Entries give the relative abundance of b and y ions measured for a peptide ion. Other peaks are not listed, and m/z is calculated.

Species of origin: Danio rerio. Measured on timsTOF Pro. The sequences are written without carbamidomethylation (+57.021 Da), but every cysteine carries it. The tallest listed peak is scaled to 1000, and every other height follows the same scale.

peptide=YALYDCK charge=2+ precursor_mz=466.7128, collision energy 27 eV
235.1077 : 38 [b2] | 307.1435 : 695 [y2]
348.1918 : 94 [b3] | 422.1704 : 568 [y3]
585.2337 : 1000 [y4] | 698.3178 : 338 [y5]
769.3549 : 428 [y6] | 786.3127 : 34 [b6]

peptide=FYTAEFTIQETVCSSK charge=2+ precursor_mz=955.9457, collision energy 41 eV
311.1390 : 190 [b2] | 321.1768 : 710 [y3]
412.1867 : 350 [b3] | 481.2075 : 1000 [y4]
483.2238 : 430 [b4] | 580.2759 : 260 [y5]
612.2664 : 330 [b5] | 681.3236 : 360 [y6]
759.3348 : 290 [b6] | 810.3662 : 780 [y7]
860.3825 : 120 [b7] | 938.4247 : 560 [y8]
973.4666 : 90 [b8] | 1051.5088 : 300 [y9]
1101.5251 : 220 [b9] | 1152.5565 : 560 [y10]
1299.6249 : 90 [y11] | 1600.7523 : 90 [y14]

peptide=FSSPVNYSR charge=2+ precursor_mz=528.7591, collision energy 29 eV
262.1510 : 101 [y2] | 425.2143 : 309 [y3]
518.2609 : 360 [b5] | 539.2573 : 482 [y4]
638.3256 : 705 [y5] | 735.3784 : 1000 [y6]
822.4105 : 381 [y7] | 909.4424 : 223 [y8]

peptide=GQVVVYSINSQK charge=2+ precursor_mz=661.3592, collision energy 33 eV
275.1714 : 794 [y2] | 285.1557 : 191 [b3]
362.2034 : 368 [y3] | 384.2242 : 779 [b4]
476.2463 : 912 [y4] | 589.3304 : 824 [y5]
646.3559 : 941 [b6] | 676.3624 : 500 [y6]
733.3879 : 147 [b7] | 839.4258 : 529 [y7]
846.4720 : 265 [b8] | 938.4942 : 1000 [y8]
1037.5626 : 294 [y9] | 1136.6310 : 132 [y10]

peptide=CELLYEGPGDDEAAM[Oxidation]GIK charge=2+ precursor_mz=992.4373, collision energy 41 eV
260.1969 : 448 [y2] | 290.0805 : 1000 [b2]
317.2183 : 103 [y3] | 403.1646 : 632 [b3]
464.2537 : 356 [y4] | 516.2487 : 598 [b4]
535.2908 : 621 [y5] | 679.3120 : 276 [b5]
735.3705 : 310 [y7] | 808.3546 : 138 [b6]
850.3975 : 598 [y8] | 865.3760 : 1000 [b7]
965.4244 : 241 [y9] | 1019.4503 : 103 [b9]
1119.4987 : 115 [y11] | 1134.4772 : 218 [b10]
1176.5201 : 402 [y12] | 1305.5627 : 149 [y13]
1468.6261 : 103 [y14]

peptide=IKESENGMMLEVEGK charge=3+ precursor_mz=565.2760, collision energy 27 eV
204.1343 : 455 [y2] | 242.1863 : 443 [b2]
333.1768 : 239 [y3] | 337.6896 : 114 [y6^2]
351.1768 : 591 [b6^2] | 371.2289 : 636 [b3]
379.6876 : 443 [b7^2] | 403.2098 : 716 [y7^2]
432.2453 : 1000 [y4] | 445.2078 : 580 [b8^2]
561.2878 : 795 [y5] | 587.3035 : 443 [b5]
674.3719 : 307 [y6] | 758.3679 : 477 [b7]
805.4124 : 466 [y7] | 889.4084 : 216 [b8]
936.4529 : 261 [y8] | 1020.4489 : 148 [b9]

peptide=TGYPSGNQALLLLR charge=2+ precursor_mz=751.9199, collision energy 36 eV
288.2030 : 746 [y2] | 322.1397 : 576 [b3]
401.2871 : 661 [y3] | 514.3712 : 1000 [y4]
563.2460 : 644 [b6] | 627.4552 : 712 [y5]
940.5938 : 153 [y8] | 997.6153 : 153 [y9]
1084.6473 : 729 [y10] | 1181.7001 : 593 [y11]
1328.7208 : 898 [b13]

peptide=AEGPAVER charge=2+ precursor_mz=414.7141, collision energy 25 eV
201.0870 : 11 [b2] | 258.1085 : 18 [b3]
304.1616 : 78 [y2] | 355.1612 : 19 [b4]
403.2299 : 250 [y3] | 426.1983 : 15 [b5]
474.2671 : 544 [y4] | 525.2667 : 8 [b6]
571.3198 : 314 [y5] | 628.3413 : 1000 [y6]
757.3839 : 68 [y7]

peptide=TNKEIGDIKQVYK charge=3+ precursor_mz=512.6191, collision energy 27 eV
216.0979 : 333 [b2] | 310.1761 : 391 [y2]
333.2027 : 575 [y5^2] | 389.7447 : 1000 [y6^2]
473.2354 : 609 [b4] | 475.7689 : 816 [y8^2]
532.3110 : 563 [y9^2] | 537.3031 : 276 [y4]
564.3064 : 529 [b10^2] | 586.3195 : 425 [b5]
596.8323 : 598 [y10^2] | 660.8797 : 575 [y11^2]
665.3981 : 552 [y5] | 758.3679 : 632 [b7]
778.4822 : 253 [y6] | 1063.6146 : 115 [y9]

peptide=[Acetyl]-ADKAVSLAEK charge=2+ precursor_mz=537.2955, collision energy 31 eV
229.0819 : 98 [b2] | 276.1554 : 325 [y2]
347.1925 : 596 [y3] | 357.1768 : 333 [b3]
428.2140 : 696 [b4] | 460.2766 : 218 [y4]
527.2824 : 225 [b5] | 547.3086 : 631 [y5]
614.3144 : 239 [b6] | 646.3770 : 586 [y6]
717.4141 : 1000 [y7] | 727.3985 : 203 [b7]
798.4356 : 69 [b8] | 845.5091 : 167 [y8]
927.4782 : 86 [b9] | 960.5360 : 96 [y9]